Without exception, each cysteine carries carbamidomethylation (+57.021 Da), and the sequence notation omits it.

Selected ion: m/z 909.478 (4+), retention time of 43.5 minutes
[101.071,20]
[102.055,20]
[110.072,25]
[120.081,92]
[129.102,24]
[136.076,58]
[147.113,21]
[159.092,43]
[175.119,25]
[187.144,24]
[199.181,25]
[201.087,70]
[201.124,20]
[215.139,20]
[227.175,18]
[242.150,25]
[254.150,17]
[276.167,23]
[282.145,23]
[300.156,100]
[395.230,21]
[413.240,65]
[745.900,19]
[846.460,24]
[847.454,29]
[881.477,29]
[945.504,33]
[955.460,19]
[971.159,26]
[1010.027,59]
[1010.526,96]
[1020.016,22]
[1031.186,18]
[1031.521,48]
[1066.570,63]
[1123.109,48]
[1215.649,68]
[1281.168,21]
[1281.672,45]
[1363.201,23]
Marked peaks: 101.07: imm. Q, 102.06: a1, 110.07: imm. H, 120.08: imm. F, 136.08: imm. Y, 175.12: y1, 199.18: int(LI-CO), 201.09: b2, 201.12: int(SL), 227.18: int(LI), 242.15: int(IQ), 276.17: y2, 282.15: b3-H2O, 300.16: b3, 395.23: b4-H2O, 413.24: b4, 745.90: y12++, 881.48: y15++, 945.50: y16++, 1010.03: y17++, 1010.53: y17++ iso1, 1066.57: y18++, 1123.11: y19++, 1215.65: y21++, 1281.17: y22++, 1281.67: y22++ iso1
Candidate: EAVLIQAGEYMGQLLEQASLHFFVTARINETR
Certainty: 0.90
Other candidates: none close
Modifications: none
Calculated monoisotopic mass: 3633.8614 Da
Source protein: Coagulation factor XIII A chain (F13A1, P00488)
Residues: 586-617
Order taken from the database: E1-A2, I5-Y10, G12-Q13, A18-L20, H21-E30

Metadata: The sample under study is from Homo sapiens. Sample conditions: material: blood plasma. Digestion was done with trypsin. For these spectra the fragmentation method was HCD.